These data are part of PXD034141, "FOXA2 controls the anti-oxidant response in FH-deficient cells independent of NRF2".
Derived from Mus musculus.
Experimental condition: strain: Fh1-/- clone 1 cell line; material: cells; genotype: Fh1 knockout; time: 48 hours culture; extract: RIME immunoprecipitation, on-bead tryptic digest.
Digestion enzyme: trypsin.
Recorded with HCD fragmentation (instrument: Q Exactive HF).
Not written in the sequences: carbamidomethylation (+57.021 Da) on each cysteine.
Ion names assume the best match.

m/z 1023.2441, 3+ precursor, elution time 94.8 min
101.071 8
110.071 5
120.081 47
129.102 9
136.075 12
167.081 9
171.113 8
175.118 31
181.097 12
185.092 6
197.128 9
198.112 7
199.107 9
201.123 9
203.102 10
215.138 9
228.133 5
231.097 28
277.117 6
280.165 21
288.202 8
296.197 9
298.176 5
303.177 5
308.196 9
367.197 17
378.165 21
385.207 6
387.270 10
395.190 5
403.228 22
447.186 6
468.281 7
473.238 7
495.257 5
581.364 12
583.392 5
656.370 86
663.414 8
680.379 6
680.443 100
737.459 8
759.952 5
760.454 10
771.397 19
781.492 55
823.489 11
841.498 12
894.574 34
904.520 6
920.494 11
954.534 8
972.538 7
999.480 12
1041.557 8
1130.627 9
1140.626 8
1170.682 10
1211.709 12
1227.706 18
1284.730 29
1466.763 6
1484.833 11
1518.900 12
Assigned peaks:
175.118  y1 +R
288.202  y2 +L
387.270  y3 +V
583.392  y5 +PV
680.443  y6 +P
781.492  y7 +T
894.574  y8 +I
1170.682  y10 +FE
1227.706  y11 +G
1284.730  y12 +G
201.123  b2 +VT
663.414  y6-NH3
296.197  b3-H2O
468.281  b5-H2O
581.364  b6-H2O
954.534  b8-H2O
171.113  internal LG
181.097  internal PT-H2O
197.128  internal PV
199.107  internal PT
215.138  internal TL
228.133  internal VQ
277.117  internal FE
280.165  internal PTV-H2O
298.176  internal PTV
385.207  internal PTVS
101.071  immonium Q
120.081  immonium F
Hits: {"VTLATLK(+114.04)MSVQPTVSLGGFEITPPVVLR": "90%"}
Modifications: a diglycine remnant of ubiquitin on K7 | Calculated monoisotopic mass: 3066.7151 Da | Intensity explained: 53% | Bonds covered: 11 of 27 | Protein: Nucleophosmin (Npm1, Q61937) | Species: Mus musculus | Observed mass: 3066.710 Da